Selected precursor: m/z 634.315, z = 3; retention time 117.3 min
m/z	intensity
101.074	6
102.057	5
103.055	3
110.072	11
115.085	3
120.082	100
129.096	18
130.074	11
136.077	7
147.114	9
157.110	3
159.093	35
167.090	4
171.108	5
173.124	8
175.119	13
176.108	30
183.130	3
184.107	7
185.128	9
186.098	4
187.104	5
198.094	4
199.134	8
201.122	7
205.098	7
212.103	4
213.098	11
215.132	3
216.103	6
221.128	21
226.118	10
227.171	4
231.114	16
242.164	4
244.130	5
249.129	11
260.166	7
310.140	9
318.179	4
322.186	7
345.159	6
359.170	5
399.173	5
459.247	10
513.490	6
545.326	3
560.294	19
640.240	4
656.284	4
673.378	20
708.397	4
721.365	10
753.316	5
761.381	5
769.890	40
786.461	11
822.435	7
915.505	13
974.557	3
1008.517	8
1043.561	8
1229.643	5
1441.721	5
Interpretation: FTNPPDWQEILTHFR (99%)
Modified residues: none
Theoretical neutral mass: 1899.9268 Da
Matched intensity: 58%
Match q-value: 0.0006
Peaks accounted for: imm(H) (110.072), imm(F) (120.082), imm(W) (159.093), y1 (175.119), internal NP-CO (184.107), internal NP (212.103), a2 (221.128), b2-H2O (231.114), internal PPD (310.140), y2 (322.186), b3-H2O (345.159), y3 (459.247), y4 (560.294), y5 (673.378), y11 2+ (721.365), internal PPDWQE (753.316), y12-NH3 2+ (761.381), y12 2+ (769.890), y6 (786.461), y7 (915.505), y8 (1043.561), y9 (1229.643), y11 (1441.721)

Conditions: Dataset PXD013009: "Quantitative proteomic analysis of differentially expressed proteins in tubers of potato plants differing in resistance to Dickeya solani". Organism(s): Solanum tuberosum. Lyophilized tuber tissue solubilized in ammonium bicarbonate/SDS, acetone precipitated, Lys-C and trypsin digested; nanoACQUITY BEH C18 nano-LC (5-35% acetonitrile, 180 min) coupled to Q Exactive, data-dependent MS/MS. The sample: material: tuber tissue. Protein cleavage by trypsin. MS/MS acquired on Q Exactive.